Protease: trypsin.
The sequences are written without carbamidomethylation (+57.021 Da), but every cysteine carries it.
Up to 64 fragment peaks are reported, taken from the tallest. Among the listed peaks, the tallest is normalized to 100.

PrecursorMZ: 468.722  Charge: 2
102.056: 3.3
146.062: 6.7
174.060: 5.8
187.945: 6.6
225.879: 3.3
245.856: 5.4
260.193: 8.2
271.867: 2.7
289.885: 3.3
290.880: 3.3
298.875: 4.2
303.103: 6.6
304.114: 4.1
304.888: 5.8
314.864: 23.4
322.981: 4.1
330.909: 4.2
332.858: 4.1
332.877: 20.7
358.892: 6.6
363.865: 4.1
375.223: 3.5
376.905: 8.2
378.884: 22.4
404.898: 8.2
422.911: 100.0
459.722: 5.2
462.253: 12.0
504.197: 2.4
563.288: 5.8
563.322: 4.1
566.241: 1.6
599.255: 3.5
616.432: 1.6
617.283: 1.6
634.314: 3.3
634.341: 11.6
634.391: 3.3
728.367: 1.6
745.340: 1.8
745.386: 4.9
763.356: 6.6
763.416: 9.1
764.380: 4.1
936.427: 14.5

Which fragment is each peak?
y2 at 260.193 | y3 at 375.223 | y4 at 462.253 | y6 at 634.341 | b1 at 174.060 | b2 at 303.103 | y7-H2O at 745.386 | a1 at 146.062 | precursor-H2O++ at 459.722 | precursor at 936.427 | imm(E) at 102.056

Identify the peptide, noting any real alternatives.
[Acetyl]-MEATSDIK
How sure: 99%

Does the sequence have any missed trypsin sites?
None.

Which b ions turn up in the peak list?
b1 and b2.